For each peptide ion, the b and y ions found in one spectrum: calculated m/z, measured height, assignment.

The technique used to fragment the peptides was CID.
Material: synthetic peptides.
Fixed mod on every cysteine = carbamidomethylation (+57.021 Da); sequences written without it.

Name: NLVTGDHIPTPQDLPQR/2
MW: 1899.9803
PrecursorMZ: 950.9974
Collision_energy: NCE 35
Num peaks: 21
327.20 1 b3
400.23 5 y3
513.31 24 y4
524.77 3 b10^2
628.34 2 y5
651.35 1 y11^2
737.36 18 b7
787.90 3 y14^2
837.43 4 y15^2
850.44 48 b8
853.45 11 y7
893.98 1 y16^2
1048.54 4 b10
1051.55 100 y9
1164.64 10 y10
1273.65 1 b12
1301.70 5 y11
1388.68 16 b13
1473.74 2 y13
1501.76 5 b14
1574.79 3 y14

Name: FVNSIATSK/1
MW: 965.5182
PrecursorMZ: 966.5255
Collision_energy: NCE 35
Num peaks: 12
335.19 20 y3
361.19 15 b3
406.23 100 y4
448.22 23 b4
519.31 28 y5
561.30 16 b5
606.35 33 y6
632.34 18 b6
720.39 62 y7
733.39 17 b7
819.46 8 y8
820.42 22 b8

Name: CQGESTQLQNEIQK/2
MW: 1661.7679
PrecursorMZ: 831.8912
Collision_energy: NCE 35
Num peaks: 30
275.17 12 y2
289.10 19 b2
346.12 8 b3
388.26 19 y3
436.75 2 y7^2
475.16 29 b4
500.77 2 y8^2
517.30 24 y4
551.30 11 y9^2
562.19 11 b5
594.81 1 y10^2
631.34 75 y5
659.34 2 y11^2
663.24 6 b6
687.85 5 y12^2
751.88 8 y13^2
759.40 86 y6
791.30 32 b7
872.48 100 y7
904.38 24 b8
1000.54 47 y8
1032.44 24 b9
1101.59 45 y9
1146.48 9 b10
1188.62 99 y10
1275.53 19 b11
1317.66 12 y11
1374.69 71 y12
1388.61 19 b12
1516.67 19 b13

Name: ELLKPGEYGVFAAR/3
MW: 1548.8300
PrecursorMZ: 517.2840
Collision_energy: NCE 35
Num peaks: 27
175.12 2 y1
232.63 16 y4^2
242.66 5 b4^2
243.13 2 b2
246.16 7 y2
282.17 7 y5^2
310.68 6 y6^2
317.19 24 y3
392.21 8 y7^2
456.73 6 y8^2
464.26 100 y4
465.75 24 b8^2
484.31 1 b4
485.24 14 y9^2
494.26 2 b9^2
533.77 75 y10^2
543.80 5 b10^2
563.33 9 y5
597.82 14 y11^2
617.33 2 b11^2
620.35 12 y6
652.85 2 b12^2
654.36 14 y12^2
783.41 2 y7
912.46 5 y8
969.48 27 y9
987.51 1 b9

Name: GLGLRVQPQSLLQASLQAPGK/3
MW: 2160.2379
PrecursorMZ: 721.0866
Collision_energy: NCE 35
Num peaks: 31
301.19 20 y3
372.22 15 y4
450.25 1 y9^2
475.28 1 b9^2
497.32 1 b5
500.28 8 y5
506.79 2 y10^2
518.80 2 b10^2
575.34 8 b11^2
596.39 2 b6
613.37 8 y6
631.88 15 b12^2
695.91 11 b13^2
700.40 20 y7
724.45 2 b7
731.43 17 b14^2
771.44 13 y8
774.95 16 b15^2
831.49 11 b16^2
832.97 3 y16^2
895.52 50 b17^2
899.49 16 y9
931.04 100 b18^2
949.56 1 b9
979.56 4 b19^2
996.07 2 y19^2
1008.07 4 b20^2
1012.58 5 y10
1036.59 1 b10
1149.67 2 b11
1262.76 2 b12